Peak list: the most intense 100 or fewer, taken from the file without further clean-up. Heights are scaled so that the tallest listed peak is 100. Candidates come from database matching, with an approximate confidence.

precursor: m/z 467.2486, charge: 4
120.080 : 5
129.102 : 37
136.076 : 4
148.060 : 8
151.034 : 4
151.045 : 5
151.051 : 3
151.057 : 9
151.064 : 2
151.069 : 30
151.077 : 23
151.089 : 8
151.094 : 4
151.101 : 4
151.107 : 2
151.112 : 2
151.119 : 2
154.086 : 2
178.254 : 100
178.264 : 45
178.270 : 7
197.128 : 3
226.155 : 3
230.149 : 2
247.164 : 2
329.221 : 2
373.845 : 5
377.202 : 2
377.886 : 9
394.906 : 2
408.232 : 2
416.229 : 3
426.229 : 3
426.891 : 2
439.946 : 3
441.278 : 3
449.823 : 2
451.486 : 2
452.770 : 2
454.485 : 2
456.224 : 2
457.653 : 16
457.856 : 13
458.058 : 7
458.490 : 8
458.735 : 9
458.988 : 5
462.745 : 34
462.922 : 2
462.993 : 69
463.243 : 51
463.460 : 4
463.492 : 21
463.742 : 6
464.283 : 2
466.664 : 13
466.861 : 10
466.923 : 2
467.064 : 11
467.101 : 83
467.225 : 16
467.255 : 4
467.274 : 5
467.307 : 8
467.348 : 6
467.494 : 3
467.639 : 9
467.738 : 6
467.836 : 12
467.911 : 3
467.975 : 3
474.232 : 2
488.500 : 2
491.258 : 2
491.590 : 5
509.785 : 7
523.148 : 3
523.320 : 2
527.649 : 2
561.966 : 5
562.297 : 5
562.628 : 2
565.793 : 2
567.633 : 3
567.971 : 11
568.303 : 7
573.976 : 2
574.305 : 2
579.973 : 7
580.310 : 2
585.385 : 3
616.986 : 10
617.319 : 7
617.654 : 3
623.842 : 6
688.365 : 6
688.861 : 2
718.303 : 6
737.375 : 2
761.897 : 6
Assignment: QSKFEDLNKRKDTKE (prob. 99%)
Elemental formula: C79H132N24O28; Calculated mass: 1864.9643 Da; Error: +0.5 ppm; Share of listed intensity explained: 28%; Bond coverage: 9 of 14; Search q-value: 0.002; Protein match: Guanine nucleotide-binding protein G(i) subunit alpha-2 (GNAI2, P04899); Position in protein: 305-319; Protein's organism: Homo sapiens; Residues whose order the peaks leave open: S2-K3, E5-D6, K9-R10, K11-D12, T13-K14
Fragment ions:
462.993 parent-NH3++++
463.243 parent-NH3++++ iso1
462.745 parent-H2O++++
463.492 parent-NH3++++ iso2
377.886 y9+++
148.060 y1
509.785 y8++
579.973 y14+++
718.303 b6-NH3
761.897 y12++
688.365 y11++
623.842 b10++
463.742 parent-NH3++++ iso3
120.080 immonium F
416.229 b10+++
688.861 y11++ iso1
491.258 b4
580.310 y14+++ iso1
377.202 y3
474.232 b4-NH3
452.770 y7++

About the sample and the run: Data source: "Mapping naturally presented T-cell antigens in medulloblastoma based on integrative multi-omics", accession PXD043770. The sample is from Homo sapiens. Experimental condition: material: brain tumor tissue; clinical group: medulloblastoma; extract: HLA class II immunoprecipitation (Tü39 and L243). The experiment did not involve protease digestion of the sample. Mass spectrometer: Orbitrap Fusion Lumos. Fragmentation method: HCD.